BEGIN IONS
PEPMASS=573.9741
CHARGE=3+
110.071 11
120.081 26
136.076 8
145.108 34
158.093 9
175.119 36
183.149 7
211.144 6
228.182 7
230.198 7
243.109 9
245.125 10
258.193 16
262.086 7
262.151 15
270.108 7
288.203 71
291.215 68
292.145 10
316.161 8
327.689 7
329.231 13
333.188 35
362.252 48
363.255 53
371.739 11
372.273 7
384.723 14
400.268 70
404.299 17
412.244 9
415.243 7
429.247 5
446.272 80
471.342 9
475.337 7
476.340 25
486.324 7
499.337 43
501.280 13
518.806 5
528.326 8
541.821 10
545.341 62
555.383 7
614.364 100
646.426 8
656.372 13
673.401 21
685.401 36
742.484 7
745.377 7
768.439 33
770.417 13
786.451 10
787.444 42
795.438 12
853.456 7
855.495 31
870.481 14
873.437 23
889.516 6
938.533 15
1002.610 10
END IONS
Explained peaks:
- 145.11: intact tag
- 158.09: y1-NH3
- 175.12: y1
- 230.20: a1
- 243.11: int(NQ)
- 245.13: y2-NH3
- 258.19: b1
- 262.09: int(M[Oxidation]N)
- 262.15: y2
- 316.16: y3-NH3
- 329.23: b2
- 333.19: y3
- 372.27: a3
- 400.27: b3
- 429.25: y4-NH3
- 446.27: y4
- 471.34: a4
- 499.34: b4
- 545.34: y5
- 614.36: b5
- 656.37: y6-NH3
- 673.40: y6
- 685.40: b6
- 768.44: b7-H2O
- 770.42: y7-NH3
- 786.45: b7
- 787.44: y7
- 870.48: y8-CH4SO
Likeliest peptide: [iTRAQ4plex]-LAAVDATM[Oxidation]NQVLASR - 99%
Mods: an iTRAQ 4-plex tag on the N-terminus and oxidation on M8
Error: -5.9 ppm
Matched intensity: 56%
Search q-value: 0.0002
Protein's organism: Mus musculus
Stretches of unproven order: none

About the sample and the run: Species: Mus musculus. Conditions of this sample: material: sperm; itraq mix: Cmtm4 knockout and wild type. Peptides were produced with trypsin as the protease. MS instrument: Q Exactive.